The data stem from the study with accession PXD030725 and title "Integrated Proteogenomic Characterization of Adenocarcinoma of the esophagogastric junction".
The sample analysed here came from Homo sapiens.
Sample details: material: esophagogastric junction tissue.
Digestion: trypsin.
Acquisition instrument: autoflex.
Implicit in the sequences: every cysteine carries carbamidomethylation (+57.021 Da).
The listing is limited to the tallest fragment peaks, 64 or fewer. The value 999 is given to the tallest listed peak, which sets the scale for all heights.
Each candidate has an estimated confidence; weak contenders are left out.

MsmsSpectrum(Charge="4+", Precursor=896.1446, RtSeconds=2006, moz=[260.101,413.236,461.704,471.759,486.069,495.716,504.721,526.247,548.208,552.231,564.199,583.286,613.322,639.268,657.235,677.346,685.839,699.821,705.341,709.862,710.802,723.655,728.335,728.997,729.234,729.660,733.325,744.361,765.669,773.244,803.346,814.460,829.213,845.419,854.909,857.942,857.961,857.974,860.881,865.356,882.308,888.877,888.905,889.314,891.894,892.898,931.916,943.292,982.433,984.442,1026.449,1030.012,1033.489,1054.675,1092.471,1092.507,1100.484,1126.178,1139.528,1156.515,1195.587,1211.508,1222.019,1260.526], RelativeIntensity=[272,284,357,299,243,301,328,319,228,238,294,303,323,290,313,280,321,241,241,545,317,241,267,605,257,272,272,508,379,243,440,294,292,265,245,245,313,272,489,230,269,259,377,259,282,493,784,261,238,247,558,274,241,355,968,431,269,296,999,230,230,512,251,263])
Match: TSLSQDHDAALMQGYTASVDSTHQEDAPSHPER 90%
Modifications: none
Molecular formula: C147H225N45O58S
Theoretical neutral mass: 3580.5761 Da
Error: -7.5 ppm
Share of listed intensity explained: 27%
Bonds covered: 8 of 32
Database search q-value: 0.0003
Source protein: C2 domain-containing protein 2 (C2CD2, Q9Y426)
Position in protein: 521-553
Organism: Homo sapiens
Order not shown by the fragments: T1-A10, A17-V19, D20-R33
Identified fragments: {"1139.53": "b11", "1092.47": "y20²⁺", "931.92": "y17²⁺", "1026.45": "b10", "803.35": "y14²⁺", "504.72": "b10-H2O²⁺", "891.89": "prec-NH3⁴⁺", "728.34": "b14²⁺", "1222.02": "y22²⁺", "699.82": "b13²⁺", "705.34": "y6-NH3", "982.43": "y18²⁺", "1156.52": "y21²⁺"}